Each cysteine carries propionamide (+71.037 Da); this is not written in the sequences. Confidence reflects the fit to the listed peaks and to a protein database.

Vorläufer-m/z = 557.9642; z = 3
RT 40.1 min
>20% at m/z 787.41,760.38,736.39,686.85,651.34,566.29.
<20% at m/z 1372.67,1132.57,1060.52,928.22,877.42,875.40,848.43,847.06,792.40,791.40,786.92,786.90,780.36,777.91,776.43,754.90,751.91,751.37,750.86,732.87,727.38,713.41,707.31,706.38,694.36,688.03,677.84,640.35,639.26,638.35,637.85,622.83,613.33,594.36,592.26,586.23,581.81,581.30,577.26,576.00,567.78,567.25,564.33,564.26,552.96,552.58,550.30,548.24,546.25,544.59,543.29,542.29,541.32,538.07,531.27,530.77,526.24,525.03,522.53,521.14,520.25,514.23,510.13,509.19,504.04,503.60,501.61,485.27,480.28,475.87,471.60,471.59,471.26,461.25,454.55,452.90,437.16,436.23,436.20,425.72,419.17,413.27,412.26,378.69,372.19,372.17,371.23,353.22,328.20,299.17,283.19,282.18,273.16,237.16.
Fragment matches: 436.20 -> y3 | 564.26 -> y4 | 760.38 -> y6 | 875.40 -> y7 | 1060.52 -> y9 | 530.77 -> y9++ | 566.29 -> y10++ | 622.83 -> y11++ | 651.34 -> y12++ | 686.85 -> y13++ | 736.39 -> y14++ | 786.90 -> y15++ | 371.23 -> b4 | 419.17 -> y3-NH3 | 546.25 -> y4-H2O | 372.17 -> y6-NH3++ | 677.84 -> y13-H2O++ | 727.38 -> y14-H2O++ | 777.91 -> y15-H2O++ | 282.18 -> b3-H2O | 353.22 -> b4-H2O | 594.36 -> b7-H2O | 299.17 -> internal GLAG | 372.19 -> internal AGKD
First choice: VTVAGLAGKDPVQCSR
Conf.: almost certain, 99%
Could also be: n/a
Chemical formula: C70H122N22O23S; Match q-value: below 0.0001; From protein: Parkinson disease protein 7 (PARK7, Q99497); Protein positions: 33-48; Neutral mass: 1670.871 Da

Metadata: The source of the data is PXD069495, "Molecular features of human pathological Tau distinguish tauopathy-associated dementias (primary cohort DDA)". Biological source: Homo sapiens. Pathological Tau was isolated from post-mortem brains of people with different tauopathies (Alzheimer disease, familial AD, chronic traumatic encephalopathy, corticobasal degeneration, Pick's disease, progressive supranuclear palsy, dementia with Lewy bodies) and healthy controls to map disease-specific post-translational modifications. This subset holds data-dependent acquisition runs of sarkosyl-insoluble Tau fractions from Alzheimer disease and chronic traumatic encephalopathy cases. Experimental condition: material: cerebral cortex; clinical group: chronic traumatic encephalopathy; extract: sarkosyl-insoluble fraction. Protein cleavage by trypsin. Data were collected on timsTOF Pro.